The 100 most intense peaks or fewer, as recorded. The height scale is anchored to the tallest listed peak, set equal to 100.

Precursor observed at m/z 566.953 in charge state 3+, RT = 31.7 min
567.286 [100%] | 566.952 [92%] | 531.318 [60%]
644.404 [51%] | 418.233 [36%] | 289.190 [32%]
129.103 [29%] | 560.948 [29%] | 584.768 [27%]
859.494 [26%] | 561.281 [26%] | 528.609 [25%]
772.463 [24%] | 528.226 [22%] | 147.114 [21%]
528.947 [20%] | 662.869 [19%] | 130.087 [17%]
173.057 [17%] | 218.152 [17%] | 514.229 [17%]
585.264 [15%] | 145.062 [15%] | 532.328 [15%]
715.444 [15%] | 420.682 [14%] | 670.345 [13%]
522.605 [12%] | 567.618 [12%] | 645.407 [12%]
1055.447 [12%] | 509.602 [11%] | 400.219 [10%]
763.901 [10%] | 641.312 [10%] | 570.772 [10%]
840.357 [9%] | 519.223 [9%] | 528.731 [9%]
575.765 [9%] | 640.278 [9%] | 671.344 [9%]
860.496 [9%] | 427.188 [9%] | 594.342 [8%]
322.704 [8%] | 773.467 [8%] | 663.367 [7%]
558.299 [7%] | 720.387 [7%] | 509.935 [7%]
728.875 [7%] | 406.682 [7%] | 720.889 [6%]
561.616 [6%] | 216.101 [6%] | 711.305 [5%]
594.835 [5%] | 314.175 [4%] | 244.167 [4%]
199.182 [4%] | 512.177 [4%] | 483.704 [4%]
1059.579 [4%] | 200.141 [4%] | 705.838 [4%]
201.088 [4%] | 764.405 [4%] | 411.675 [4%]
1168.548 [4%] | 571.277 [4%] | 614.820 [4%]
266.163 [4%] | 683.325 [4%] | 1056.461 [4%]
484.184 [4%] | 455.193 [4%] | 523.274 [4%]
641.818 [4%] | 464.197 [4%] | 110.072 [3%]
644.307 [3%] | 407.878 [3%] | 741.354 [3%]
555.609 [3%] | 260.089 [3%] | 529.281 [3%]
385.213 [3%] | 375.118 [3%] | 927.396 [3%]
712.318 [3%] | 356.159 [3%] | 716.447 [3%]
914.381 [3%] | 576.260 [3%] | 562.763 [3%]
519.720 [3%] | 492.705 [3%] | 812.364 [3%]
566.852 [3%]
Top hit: DGSN(+0.98)HKAESGALIEAAK (99%)
Calculated monoisotopic mass: 1697.8220 Da; Matched intensity: 85%; Organism: Homo sapiens; Residues whose order the peaks leave open: none
Fragment annotation:
110.072: immonium H
129.103: y_1-H2O
130.087: y_1-NH3
145.062: a_2
147.114: y_1
173.057: b_2
200.141: y_2-H2O
201.088: int. AE
216.101: int. SGA
218.152: y_2
260.089: b_3
266.163: y_5(2+)
289.190: y_3
314.175: int. IEA
322.704: y_6(2+)
356.159: b_7(2+)
375.118: b_4
385.213: int. IEAA
400.219: y_4-H2O
411.675: b_8-H2O(2+)
418.233: y_4
420.682: b_8(2+)
455.193: b_9-H2O(2+)
464.197: b_9(2+)
483.704: b_10-H2O(2+)
484.184: a_5
492.705: b_10(2+)
509.602: y_15(3+)
509.935: y_15(3+) M+1
512.177: b_5
519.223: b_11-H2O(2+)
519.720: b_11-H2O(2+) M+1
528.226: b_11(2+)
528.609: y_16(3+)
528.731: b_11(2+) M+1
528.947: y_16(3+) M+1
529.281: y_16(3+) M+2
531.318: y_5
560.948: precursor-H2O(3+)
561.281: precursor-H2O(3+) M+1
561.616: precursor-H2O(3+) M+2
566.952: precursor(3+)
567.286: precursor(3+) M+1
567.618: precursor(3+) M+2
575.765: b_12-H2O(2+)
584.768: b_12(2+)
594.342: y_12(2+)
640.278: b_6
641.312: b_13(2+)
641.818: b_13(2+) M+1
644.404: y_6
645.407: y_6 M+1
662.869: y_13(2+)
663.367: y_13(2+) M+1
705.838: b_14(2+)
711.305: b_7
715.444: y_7
716.447: y_7 M+1
720.387: y_14(2+)
720.889: y_14(2+) M+1
741.354: b_15(2+)
763.901: y_15(2+)
764.405: y_15(2+) M+1
772.463: y_8
773.467: y_8 M+1
812.364: a_8
840.357: b_8
859.494: y_9
860.496: y_9 M+1
927.396: b_9
1055.447: b_11
1059.579: y_11

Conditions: The origin of the sample is Homo sapiens. Proteins were digested with trypsin. The peptide ions were fragmented by HCD.